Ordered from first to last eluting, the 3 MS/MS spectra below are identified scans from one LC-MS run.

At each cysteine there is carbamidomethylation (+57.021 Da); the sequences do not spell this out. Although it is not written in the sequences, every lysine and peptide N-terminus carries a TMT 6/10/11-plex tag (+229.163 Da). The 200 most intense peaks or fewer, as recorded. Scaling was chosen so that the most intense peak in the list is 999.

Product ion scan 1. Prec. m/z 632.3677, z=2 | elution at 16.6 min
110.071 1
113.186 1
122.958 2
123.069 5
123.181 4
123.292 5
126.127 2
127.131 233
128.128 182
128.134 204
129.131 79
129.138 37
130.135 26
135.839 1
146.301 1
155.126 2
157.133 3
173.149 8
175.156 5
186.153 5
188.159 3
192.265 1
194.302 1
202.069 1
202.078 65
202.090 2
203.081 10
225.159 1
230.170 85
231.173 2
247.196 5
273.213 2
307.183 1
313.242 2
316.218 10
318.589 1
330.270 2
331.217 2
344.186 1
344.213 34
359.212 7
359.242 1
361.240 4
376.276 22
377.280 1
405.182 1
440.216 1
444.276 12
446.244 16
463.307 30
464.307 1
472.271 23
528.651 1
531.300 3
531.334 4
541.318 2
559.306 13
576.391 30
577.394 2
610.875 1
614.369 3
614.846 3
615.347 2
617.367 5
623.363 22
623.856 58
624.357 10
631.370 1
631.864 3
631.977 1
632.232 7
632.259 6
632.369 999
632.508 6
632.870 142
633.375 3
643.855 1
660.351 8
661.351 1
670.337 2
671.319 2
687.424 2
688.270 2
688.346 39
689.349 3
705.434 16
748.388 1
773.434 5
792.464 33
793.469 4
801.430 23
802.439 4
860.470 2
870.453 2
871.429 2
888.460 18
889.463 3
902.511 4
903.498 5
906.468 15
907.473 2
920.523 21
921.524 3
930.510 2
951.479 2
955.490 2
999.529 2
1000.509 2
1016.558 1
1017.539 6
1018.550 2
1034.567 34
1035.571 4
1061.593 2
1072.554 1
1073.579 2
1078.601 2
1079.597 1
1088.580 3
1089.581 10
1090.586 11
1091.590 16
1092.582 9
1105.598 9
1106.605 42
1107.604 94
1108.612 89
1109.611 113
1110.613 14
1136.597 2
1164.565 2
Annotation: 376.276 -> y1 +K, 463.307 -> y2 +S, 576.391 -> y3 +L, 705.434 -> y4 +E, 792.464 -> y5 +S, 920.523 -> y6 +Q, 344.213 -> b1 +N, 472.271 -> b2 +Q, 559.306 -> b3 +S, 688.346 -> b4 +E, 801.430 -> b5 +L, 888.460 -> b6 +S, 687.424 -> y4-H2O, 902.511 -> y6-H2O, 903.498 -> y6-NH3, 670.337 -> b4-H2O, 671.319 -> b4-NH3, 870.453 -> b6-H2O, 871.429 -> b6-NH3, 316.218 -> a1, 444.276 -> a2, 660.351 -> a4, 773.434 -> a5, 860.470 -> a6, 623.363 -> parent-H2O++, 623.856 -> parent-NH3++, 632.369 -> parent++, 230.170 -> cleaved tag, 126.127 -> reporter ion, 127.131 -> reporter ion, 128.128 -> reporter ion, 128.134 -> reporter ion, 129.131 -> reporter ion, 129.138 -> reporter ion, 130.135 -> reporter ion, 231.173 -> cleaved tag M+1, 377.280 -> y1 M+1, 464.307 -> y2 M+1, 577.394 -> y3 M+1, 624.357 -> parent-NH3++ M+1, 632.870 -> parent++ M+1, 633.375 -> parent++ M+2, 661.351 -> a4 M+1, 689.349 -> b4 M+1, 793.469 -> y5 M+1, 802.439 -> b5 M+1, 889.463 -> b6 M+1, 921.524 -> y6 M+1
Best candidate: NQSELSK (prob. 95%)

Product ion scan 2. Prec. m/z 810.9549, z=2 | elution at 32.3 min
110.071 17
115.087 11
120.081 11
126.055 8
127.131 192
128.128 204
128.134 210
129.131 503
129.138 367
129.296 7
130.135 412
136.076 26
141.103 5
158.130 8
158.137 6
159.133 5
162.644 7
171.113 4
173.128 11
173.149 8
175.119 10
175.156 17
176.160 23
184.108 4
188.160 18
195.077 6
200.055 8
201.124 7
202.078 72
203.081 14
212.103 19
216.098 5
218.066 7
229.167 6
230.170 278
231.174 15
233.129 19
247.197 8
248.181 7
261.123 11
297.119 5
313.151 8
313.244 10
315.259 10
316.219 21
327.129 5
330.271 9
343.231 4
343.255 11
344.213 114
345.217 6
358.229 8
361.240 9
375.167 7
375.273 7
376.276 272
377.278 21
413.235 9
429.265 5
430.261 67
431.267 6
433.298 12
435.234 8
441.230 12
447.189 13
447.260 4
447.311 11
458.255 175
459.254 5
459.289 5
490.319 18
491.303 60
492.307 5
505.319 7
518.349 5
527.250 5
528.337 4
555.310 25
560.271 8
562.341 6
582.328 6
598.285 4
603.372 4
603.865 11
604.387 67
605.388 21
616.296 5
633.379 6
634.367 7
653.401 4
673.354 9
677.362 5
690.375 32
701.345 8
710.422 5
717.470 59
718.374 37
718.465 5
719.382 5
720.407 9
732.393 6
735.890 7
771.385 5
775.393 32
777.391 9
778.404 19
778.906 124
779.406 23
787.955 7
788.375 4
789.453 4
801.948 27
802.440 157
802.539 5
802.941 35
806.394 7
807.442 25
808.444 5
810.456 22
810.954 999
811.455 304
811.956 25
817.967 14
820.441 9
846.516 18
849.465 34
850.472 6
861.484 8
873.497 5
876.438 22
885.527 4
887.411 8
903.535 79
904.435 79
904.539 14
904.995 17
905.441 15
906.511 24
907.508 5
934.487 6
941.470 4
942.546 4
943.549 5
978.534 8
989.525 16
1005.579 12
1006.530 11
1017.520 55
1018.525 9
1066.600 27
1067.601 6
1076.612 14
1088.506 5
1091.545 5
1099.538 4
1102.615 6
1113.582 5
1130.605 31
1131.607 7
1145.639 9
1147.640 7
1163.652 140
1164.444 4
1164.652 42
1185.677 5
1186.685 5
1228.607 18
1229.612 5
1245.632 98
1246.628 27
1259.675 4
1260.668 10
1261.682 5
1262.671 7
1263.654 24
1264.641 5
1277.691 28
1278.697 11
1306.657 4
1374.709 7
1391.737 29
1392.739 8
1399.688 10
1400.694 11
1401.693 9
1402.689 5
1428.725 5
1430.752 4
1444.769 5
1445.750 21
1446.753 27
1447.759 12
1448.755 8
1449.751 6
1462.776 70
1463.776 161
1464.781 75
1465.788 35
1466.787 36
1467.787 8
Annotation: 376.276 -> y1 +K, 491.303 -> y2 +D, 604.387 -> y3 +L, 717.470 -> y4 +I, 846.516 -> y5 +E, 903.535 -> y6 +G, 1066.600 -> y7 +Y, 1163.652 -> y8 +P, 582.328 -> y8++, 1277.691 -> y9 +N, 344.213 -> b1 +N, 458.255 -> b2 +N, 555.310 -> b3 +P, 718.374 -> b4 +Y, 775.393 -> b5 +G, 904.435 -> b6 +E, 1017.520 -> b7 +I, 1130.605 -> b8 +L, 1245.632 -> b9 +D, 885.527 -> y6-H2O, 1145.639 -> y8-H2O, 1259.675 -> y9-H2O, 1260.668 -> y9-NH3, 441.230 -> b2-NH3, 701.345 -> b4-NH3, 887.411 -> b6-NH3, 1113.582 -> b8-NH3, 1228.607 -> b9-NH3, 316.219 -> a1, 430.261 -> a2, 690.375 -> a4, 876.438 -> a6, 989.525 -> a7, 1102.615 -> a8, 801.948 -> parent-H2O++, 802.440 -> parent-NH3++, 810.954 -> parent++, 184.108 -> internal-NP-CO, 212.103 -> internal-NP, 233.129 -> internal-PY-CO, 261.123 -> internal-PY, 375.167 -> internal-NPY, 447.189 -> internal-PYGE, 560.271 -> internal-PYGEI, 673.354 -> internal-PYGEIL, 136.076 -> immonium Y, 230.170 -> cleaved tag, 127.131 -> reporter ion, 128.128 -> reporter ion, 128.134 -> reporter ion, 129.131 -> reporter ion, 129.138 -> reporter ion, 130.135 -> reporter ion, 231.174 -> cleaved tag M+1, 345.217 -> b1 M+1, 377.278 -> y1 M+1, 431.267 -> a2 M+1, 459.254 -> b2 M+1, 492.307 -> y2 M+1, 605.388 -> y3 M+1, 719.382 -> b4 M+1, 802.941 -> parent-NH3++ M+1, 811.455 -> parent++ M+1, 811.956 -> parent++ M+2, 904.539 -> y6 M+1, 905.441 -> b6 M+1, 1018.525 -> b7 M+1, 1067.601 -> y7 M+1, 1131.607 -> b8 M+1, 1164.652 -> y8 M+1, 1229.612 -> b9-NH3 M+1, 1246.628 -> b9 M+1, 1261.682 -> y9-NH3 M+1, 1278.697 -> y9 M+1
Best candidate: NNPYGEILDK (prob. 99%)

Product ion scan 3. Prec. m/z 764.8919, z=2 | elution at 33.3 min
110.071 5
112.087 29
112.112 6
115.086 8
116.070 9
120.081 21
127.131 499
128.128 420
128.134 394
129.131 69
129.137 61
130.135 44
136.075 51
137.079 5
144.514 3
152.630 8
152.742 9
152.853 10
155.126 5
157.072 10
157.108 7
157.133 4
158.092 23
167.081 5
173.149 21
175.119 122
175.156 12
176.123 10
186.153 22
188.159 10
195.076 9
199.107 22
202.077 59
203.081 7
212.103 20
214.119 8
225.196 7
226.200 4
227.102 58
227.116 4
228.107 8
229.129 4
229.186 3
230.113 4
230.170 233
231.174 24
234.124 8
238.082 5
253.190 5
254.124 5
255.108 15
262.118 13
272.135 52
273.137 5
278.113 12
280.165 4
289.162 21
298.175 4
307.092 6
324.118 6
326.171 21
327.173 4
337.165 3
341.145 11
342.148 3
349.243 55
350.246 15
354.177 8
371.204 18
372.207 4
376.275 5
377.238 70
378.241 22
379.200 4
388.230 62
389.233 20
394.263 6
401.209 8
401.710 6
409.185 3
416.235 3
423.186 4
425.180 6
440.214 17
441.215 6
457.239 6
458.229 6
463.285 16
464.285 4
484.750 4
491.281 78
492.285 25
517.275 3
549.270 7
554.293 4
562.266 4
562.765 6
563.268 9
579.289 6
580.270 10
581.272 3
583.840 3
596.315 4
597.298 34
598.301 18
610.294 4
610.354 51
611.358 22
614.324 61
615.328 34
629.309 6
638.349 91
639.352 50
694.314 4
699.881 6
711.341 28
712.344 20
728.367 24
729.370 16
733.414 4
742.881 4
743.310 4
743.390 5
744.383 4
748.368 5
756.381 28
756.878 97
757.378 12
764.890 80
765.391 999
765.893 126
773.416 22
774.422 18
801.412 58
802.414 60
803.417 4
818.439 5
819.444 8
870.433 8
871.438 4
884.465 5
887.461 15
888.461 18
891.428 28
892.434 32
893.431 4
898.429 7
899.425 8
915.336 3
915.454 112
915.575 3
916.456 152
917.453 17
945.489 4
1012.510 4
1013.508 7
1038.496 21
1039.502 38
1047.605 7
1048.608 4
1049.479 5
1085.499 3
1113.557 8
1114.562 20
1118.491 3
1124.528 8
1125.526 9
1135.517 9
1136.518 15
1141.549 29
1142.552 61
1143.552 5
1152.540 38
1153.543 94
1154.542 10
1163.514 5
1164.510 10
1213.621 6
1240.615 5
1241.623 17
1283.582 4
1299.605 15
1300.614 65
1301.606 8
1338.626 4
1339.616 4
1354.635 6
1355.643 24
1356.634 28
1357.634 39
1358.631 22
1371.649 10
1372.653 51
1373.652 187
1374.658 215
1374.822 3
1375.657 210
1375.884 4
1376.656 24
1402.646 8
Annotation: 175.119 -> y1 +R, 289.162 -> y2 +N, 388.230 -> y3 +V, 517.275 -> y4 +E, 614.324 -> y5 +P, 728.367 -> y6 +N, 891.428 -> y7 +Y, 1038.496 -> y8 +F, 1152.540 -> y9 +N, 377.238 -> b1 +F, 491.281 -> b2 +N, 638.349 -> b3 +F, 801.412 -> b4 +Y, 915.454 -> b5 +N, 1012.510 -> b6 +P, 1141.549 -> b7 +E, 1240.615 -> b8 +V, 157.108 -> y1-H2O, 158.092 -> y1-NH3, 272.135 -> y2-NH3, 371.204 -> y3-NH3, 596.315 -> y5-H2O, 597.298 -> y5-NH3, 711.341 -> y6-NH3, 1135.517 -> y9-NH3, 898.429 -> b5-NH3, 1124.528 -> b7-NH3, 349.243 -> a1, 463.285 -> a2, 610.354 -> a3, 773.416 -> a4, 887.461 -> a5, 1113.557 -> a7, 756.381 -> parent-NH3++, 764.890 -> parent++, 326.171 -> internal-PEV, 341.145 -> internal-NPE, 425.180 -> internal-NFY, 440.214 -> internal-NPEV, 112.087 -> immonium R-NH3, 120.081 -> immonium F, 136.075 -> immonium Y, 230.170 -> cleaved tag, 127.131 -> reporter ion, 128.128 -> reporter ion, 128.134 -> reporter ion, 129.131 -> reporter ion, 129.137 -> reporter ion, 130.135 -> reporter ion, 137.079 -> immonium Y M+1, 176.123 -> y1 M+1, 231.174 -> cleaved tag M+1, 273.137 -> y2-NH3 M+1, 327.173 -> internal-PEV M+1, 342.148 -> internal-NPE M+1, 350.246 -> a1 M+1, 372.207 -> y3-NH3 M+1, 378.241 -> b1 M+1, 389.233 -> y3 M+1, 441.215 -> internal-NPEV M+1, 464.285 -> a2 M+1, 492.285 -> b2 M+1, 598.301 -> y5-NH3 M+1, 611.358 -> a3 M+1, 615.328 -> y5 M+1, 639.352 -> b3 M+1, 712.344 -> y6-NH3 M+1, 729.370 -> y6 M+1, 774.422 -> a4 M+1, 802.414 -> b4 M+1, 803.417 -> b4 M+2, 892.434 -> y7 M+1, 893.431 -> y7 M+2, 899.425 -> b5-NH3 M+1, 1125.526 -> b7-NH3 M+1
Best candidate: FNFYNPEVNR (prob. 99%)

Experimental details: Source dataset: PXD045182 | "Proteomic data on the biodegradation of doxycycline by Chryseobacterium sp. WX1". The biological source of the sample is Chryseobacterium sp. P567. A doxycycline-degrading bacterium, Chryseobacterium sp. WX1, was studied to understand the molecular basis of doxycycline degradation. Cells were grown in triplicate in degradation medium with or without doxycycline (50 mg/L) for 24 h, and proteomes were compared by TMT-labelled quantitative proteomics, with the pooled TMT sample fractionated into 14 runs. Sample conditions: strain: WX1; material: cells; time: 24 h; medium: doxycycline degradation medium. Protein cleavage by trypsin. Acquisition details: instrument Orbitrap Exploris 480, fragmentation HCD.